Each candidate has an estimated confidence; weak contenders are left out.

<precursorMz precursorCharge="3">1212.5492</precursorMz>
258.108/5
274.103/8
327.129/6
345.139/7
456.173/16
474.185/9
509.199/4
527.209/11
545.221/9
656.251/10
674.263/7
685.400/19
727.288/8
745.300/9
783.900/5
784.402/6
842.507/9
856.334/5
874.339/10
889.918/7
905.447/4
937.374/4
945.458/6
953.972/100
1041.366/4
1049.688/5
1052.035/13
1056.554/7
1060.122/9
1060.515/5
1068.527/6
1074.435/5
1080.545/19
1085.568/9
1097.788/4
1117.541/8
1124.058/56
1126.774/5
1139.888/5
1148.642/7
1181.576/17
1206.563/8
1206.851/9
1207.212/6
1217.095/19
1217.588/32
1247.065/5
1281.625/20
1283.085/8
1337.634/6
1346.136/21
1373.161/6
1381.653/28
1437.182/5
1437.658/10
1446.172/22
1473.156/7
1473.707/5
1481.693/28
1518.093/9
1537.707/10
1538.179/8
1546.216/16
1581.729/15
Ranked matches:
1) EASGEAEAEAEEADSGPVPGGERPAGEGQGEPTSRPK, probability 99%
PTMs: none
Formula: C147H231N45O63
Monoisotopic mass: 3634.6255 Da
Error: +0.1 ppm
Matched peaks:
ion	m/z
y6	685.400
y10	1056.554
y15++	783.900
y18++	905.447
y19++	953.972
y21++	1052.035
y22++	1080.545
y23++	1124.058
y24++	1181.576
y25++	1217.095
y26++	1281.625
y27++	1346.136
y28++	1381.653
y29++	1446.172
y30++	1481.693
y31++	1546.216
y32++	1581.729
b4	345.139
b5	474.185
b6	545.221
b7	674.263
b8	745.300
b9	874.339
b11	1074.435
y19-NH3++	945.458
y27-NH3++	1337.634
y29-H2O++	1437.182
y29-NH3++	1437.658
y31-NH3++	1537.707
b4-H2O	327.129
b5-H2O	456.173
b6-H2O	527.209
b7-H2O	656.251
b8-H2O	727.288
b9-H2O	856.334
internal GEA	258.108
internal SGE	274.103
y15++ iso1	784.402
y25++ iso1	1217.588

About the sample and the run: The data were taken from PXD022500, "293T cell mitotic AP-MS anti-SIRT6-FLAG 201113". The sample material stems from Homo sapiens. Sample details: strain: HEK293T; material: cells; treatment: paclitaxel (mitotic arrest); time: mitosis; medium: DMEM with 10% fetal bovine serum; extract: anti-FLAG immunoprecipitation, in-gel digest. Enzymatic digestion was performed using trypsin. Setup: Q Exactive HF, HCD.